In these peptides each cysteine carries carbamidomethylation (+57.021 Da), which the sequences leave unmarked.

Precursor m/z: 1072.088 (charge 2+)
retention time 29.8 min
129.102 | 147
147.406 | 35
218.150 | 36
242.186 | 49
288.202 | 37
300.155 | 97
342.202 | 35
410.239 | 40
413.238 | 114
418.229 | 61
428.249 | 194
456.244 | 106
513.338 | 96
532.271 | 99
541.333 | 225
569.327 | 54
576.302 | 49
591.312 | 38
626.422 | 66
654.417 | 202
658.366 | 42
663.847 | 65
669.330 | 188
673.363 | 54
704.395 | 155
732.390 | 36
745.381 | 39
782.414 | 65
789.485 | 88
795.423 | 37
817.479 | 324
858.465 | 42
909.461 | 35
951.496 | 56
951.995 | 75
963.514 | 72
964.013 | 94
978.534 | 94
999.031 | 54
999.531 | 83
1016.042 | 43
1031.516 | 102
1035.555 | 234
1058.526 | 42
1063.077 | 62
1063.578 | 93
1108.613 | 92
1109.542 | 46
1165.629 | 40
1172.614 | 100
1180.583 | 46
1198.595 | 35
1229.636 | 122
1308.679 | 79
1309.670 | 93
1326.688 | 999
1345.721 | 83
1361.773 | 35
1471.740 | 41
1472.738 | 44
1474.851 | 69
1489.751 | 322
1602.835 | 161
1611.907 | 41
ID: IKADIIYPGHGPVIHNAEAK
Reliability: 0.99
Modifications: none | Intensity explained: 83% | Bond coverage: 15 of 19 | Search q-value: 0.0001 | Source protein: Endoribonuclease LACTB2 (LACTB2, Q53H82) | Position in protein: 190-209 | Organism: Homo sapiens | Precursor neutral mass: 2142.161 Da | Residues the ladder does not order: I1-K2, A3-D4, P12-V13, A17-E18
Interpreted peaks:
* 129.102 = y1-H2O
* 218.150 = y2
* 242.186 = b2
* 300.155 = int ADI
* 342.202 = int DII
* 410.239 = b4-H2O
* 413.238 = int ADII
* 418.229 = y4
* 428.249 = b4
* 513.338 = a5
* 532.271 = y5
* 541.333 = b5
* 626.422 = a6
* 654.417 = b6
* 663.847 = y13 2+
* 669.330 = y6
* 745.381 = y14 2+
* 782.414 = y7
* 789.485 = a7
* 817.479 = b7
* 858.465 = y16 2+
* 951.496 = y18 2+
* 951.995 = y18 2+ isotope
* 963.514 = b18 2+
* 964.013 = b18 2+ isotope
* 978.534 = y9
* 999.031 = b19 2+
* 999.531 = b19 2+ isotope
* 1035.555 = y10
* 1063.077 = prec-H2O 2+
* 1063.578 = prec-NH3 2+
* 1108.613 = b10
* 1165.629 = b11
* 1172.614 = y11
* 1229.636 = y12
* 1308.679 = y13-H2O
* 1309.670 = y13-NH3
* 1326.688 = y13
* 1471.740 = y14-H2O
* 1472.738 = y14-NH3
* 1474.851 = b14
* 1489.751 = y14
* 1602.835 = y15
* 1611.907 = b15

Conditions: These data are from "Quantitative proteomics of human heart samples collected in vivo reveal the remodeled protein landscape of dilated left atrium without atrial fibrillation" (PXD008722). The analysed material came from Homo sapiens. For digestion, trypsin was used. How were the spectra acquired? On Q Exactive, using HCD.